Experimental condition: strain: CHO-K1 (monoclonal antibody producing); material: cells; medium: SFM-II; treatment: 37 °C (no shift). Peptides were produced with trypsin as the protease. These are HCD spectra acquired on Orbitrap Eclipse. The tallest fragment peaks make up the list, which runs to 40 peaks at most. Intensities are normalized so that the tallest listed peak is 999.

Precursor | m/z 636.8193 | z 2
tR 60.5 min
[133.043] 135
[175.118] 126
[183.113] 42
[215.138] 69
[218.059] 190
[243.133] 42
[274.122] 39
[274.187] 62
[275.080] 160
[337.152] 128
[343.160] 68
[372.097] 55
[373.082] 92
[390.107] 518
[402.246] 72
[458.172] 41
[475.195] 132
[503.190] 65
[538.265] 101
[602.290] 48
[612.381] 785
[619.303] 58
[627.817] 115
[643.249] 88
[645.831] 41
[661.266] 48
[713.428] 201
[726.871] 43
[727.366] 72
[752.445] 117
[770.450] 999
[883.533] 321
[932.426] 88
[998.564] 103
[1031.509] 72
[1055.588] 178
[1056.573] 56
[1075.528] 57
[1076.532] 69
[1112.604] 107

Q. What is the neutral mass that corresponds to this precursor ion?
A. 1271.624 Da, which is the difference m/z − 1.00728 multiplied by 2.

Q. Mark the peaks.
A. 133.043 a(1); 175.118 y(1); 218.059 b(2); 274.187 y(2); 275.080 b(3); 343.160 int(GGDL); 372.097 b(4)-H2O; 390.107 b(4); 402.246 y(3); 475.195 a(5); 503.190 b(5); 612.381 y(5); 627.817 precursor-H2O++; 643.249 b(7)-H2O; 661.266 b(7); 713.428 y(6); 752.445 y(7)-H2O; 770.450 y(7); 883.533 y(8); 998.564 y(9); 1055.588 y(10); 1112.604 y(11)

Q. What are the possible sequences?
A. C[Carbamidomethyl]GGDLGTPIQVR
Match probability: 0.99

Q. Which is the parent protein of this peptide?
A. Copine-1 (LOC100756430, A0A9J7H1G1), residues 1126 to 1137.

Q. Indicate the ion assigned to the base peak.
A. The peak at m/z 770.450 comes from y(7), that is, the last 7 residues (GTPIQVR), charge 1+.